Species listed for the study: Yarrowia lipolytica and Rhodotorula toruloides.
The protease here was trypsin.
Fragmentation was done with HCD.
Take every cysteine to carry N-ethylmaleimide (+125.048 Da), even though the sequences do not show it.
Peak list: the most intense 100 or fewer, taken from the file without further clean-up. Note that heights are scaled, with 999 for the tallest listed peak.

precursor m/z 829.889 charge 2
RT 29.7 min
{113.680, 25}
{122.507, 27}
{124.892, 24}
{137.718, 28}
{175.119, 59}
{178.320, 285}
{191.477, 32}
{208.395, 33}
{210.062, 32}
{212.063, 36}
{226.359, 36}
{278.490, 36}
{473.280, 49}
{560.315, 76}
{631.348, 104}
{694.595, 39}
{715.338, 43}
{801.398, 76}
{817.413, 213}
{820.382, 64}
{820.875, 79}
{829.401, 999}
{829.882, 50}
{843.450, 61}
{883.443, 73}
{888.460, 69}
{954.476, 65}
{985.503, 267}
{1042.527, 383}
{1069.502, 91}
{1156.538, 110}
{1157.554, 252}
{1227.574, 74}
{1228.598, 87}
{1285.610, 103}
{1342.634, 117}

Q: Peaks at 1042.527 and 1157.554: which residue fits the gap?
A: The observed gap, 115.027, agrees with the residue mass of aspartate (D), 115.027.

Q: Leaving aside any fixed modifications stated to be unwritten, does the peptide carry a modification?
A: Nope.

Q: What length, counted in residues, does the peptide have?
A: It contains 20 residues.

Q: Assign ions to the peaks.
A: y1 at 175.119 | y5 at 473.280 | y6 at 560.315 | y7 at 631.348 | y9 at 817.413 | y10 at 888.460 | y11 at 985.503 | y12 at 1042.527 | y13 at 1157.554 | y14 at 1228.598 | y15 at 1285.610 | y16 at 1342.634 | y17++ at 715.338 | prec-H2O++ at 820.875

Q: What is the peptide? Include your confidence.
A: ASASGGADGPAGEASGGLAR - 99%

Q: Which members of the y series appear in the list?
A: y1, y5, y6, y7, y9, y10, y11, y12, y13, y14, y15, y16 and y17.

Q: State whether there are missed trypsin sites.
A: No, none.

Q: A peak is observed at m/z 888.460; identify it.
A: Ion: y10. m/z: 888.460. Corresponds to the last 10 residues (AGEASGGLAR), charge 1+.

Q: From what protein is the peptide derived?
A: Cyclin-like domain-containing protein (FGENESH: predicted gene_7.445, A0A0K3CEQ2, Rhodotorula toruloides), residues 49 to 68.